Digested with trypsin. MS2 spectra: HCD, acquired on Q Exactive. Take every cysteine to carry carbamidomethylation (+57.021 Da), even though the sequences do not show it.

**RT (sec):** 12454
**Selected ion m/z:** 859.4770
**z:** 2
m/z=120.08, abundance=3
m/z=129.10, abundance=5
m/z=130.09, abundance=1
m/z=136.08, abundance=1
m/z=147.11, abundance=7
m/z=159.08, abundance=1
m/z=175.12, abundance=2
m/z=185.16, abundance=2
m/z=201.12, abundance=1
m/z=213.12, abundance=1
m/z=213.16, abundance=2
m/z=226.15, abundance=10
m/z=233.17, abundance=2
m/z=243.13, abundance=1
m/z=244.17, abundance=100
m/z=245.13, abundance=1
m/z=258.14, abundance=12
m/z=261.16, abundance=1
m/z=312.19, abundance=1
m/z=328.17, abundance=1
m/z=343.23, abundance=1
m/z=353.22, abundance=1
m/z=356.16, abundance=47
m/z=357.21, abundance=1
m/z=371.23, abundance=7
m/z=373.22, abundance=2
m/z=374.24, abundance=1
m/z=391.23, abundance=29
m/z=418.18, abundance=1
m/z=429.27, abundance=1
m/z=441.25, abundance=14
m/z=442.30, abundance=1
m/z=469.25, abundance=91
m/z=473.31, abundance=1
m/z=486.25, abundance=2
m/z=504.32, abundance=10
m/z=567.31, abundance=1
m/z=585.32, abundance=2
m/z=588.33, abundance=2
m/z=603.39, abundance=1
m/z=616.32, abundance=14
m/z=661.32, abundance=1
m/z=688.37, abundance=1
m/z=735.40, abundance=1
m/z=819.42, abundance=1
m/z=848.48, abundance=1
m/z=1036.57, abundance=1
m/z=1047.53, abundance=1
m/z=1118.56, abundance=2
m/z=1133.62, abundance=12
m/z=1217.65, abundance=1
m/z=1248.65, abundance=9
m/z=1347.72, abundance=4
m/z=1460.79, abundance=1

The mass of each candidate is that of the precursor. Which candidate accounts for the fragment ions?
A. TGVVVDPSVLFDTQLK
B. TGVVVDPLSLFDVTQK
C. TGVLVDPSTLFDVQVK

C, i.e. TGVLVDPSTLFDVQVK. Totals of matched b and y ions: 5 for A, 6 for B and 16 for C.

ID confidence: firm, 99%
Fragment matches: 120.08 imm(F) | 129.10 y1-H2O | 130.09 y1-NH3 | 147.11 y1 | 159.08 b2 | 258.14 b3 | 343.23 a4 | 353.22 b4-H2O | 357.21 y3-NH3 | 371.23 b4 | 374.24 y3 | 473.31 y4 | 567.31 y10^2 | 585.32 b6 | 588.33 y5 | 616.32 y11-NH3^2 | 661.32 internal-PSTLFD | 735.40 y6 | 848.48 y7 | 1036.57 y9 | 1133.62 y10 | 1248.65 y11 | 1347.72 y12 | 1460.79 y13